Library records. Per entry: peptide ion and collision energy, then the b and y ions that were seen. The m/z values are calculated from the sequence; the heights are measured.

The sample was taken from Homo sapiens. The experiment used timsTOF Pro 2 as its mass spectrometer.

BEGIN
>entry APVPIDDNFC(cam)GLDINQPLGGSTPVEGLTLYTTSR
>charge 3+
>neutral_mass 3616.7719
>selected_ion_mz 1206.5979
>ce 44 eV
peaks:
[819.920, 100] [y16++]  [954.525, 64] [y8+]  [627.310, 58] [y5+]
[740.394, 56] [y6+]  [1140.589, 56] [y10+]  [1046.039, 48] [y20++]
[1675.814, 36] [y31++]  [1129.498, 34] [b10+]  [924.989, 26] [y18++]
[1437.758, 26] [y13+]  [668.859, 25] [y12++]  [841.441, 24] [y7+]
[791.410, 18] [y15++]  [464.246, 12] [y4+]  [1336.711, 12] [y12+]
END

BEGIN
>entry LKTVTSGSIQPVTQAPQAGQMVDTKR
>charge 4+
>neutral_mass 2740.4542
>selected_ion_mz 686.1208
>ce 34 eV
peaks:
[615.817, 100] [y11++]  [765.888, 75] [y14++]  [651.335, 55] [y12++]
[863.949, 54] [y16++]  [1230.626, 37] [y11+]  [404.262, 32] [y3+]
[934.477, 32] [y8+]  [618.357, 31] [y5+]  [1005.515, 31] [y9+]
[1220.131, 12] [b24++]
END

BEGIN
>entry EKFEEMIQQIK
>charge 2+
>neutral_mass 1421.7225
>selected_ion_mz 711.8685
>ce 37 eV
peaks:
[1165.592, 100] [y9+]  [516.314, 87] [y4+]  [405.213, 85] [b3+]
[1018.524, 66] [y8+]  [534.256, 42] [b4+]  [907.423, 37] [b7+]
[760.439, 35] [y6+]  [629.398, 33] [y5+]  [258.145, 28] [b2+]
[1276.624, 25] [b10+]  [889.481, 22] [y7+]  [1035.482, 22] [b8+]
[260.197, 21] [y2+]  [388.255, 18] [y3+]  [794.339, 12] [b6+]
[663.298, 11] [b5+]
END

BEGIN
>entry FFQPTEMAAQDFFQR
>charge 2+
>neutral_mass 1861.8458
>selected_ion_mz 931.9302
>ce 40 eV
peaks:
[1440.658, 100] [y12+]  [450.246, 92] [y3+]  [423.203, 78] [b3+]
[712.341, 61] [y5+]  [911.437, 47] [y7+]  [881.386, 46] [b7+]
[295.144, 40] [b2+]  [982.474, 38] [y8+]  [1242.557, 35] [y10+]
[840.400, 30] [y6+]  [1113.515, 30] [y9+]  [303.178, 29] [y2+]
[1343.605, 27] [y11+]  [750.346, 26] [b6+]  [1266.546, 13] [b11+]
[1568.716, 9] [y13+]  [597.314, 7] [y4+]  [1023.460, 6] [b9+]
END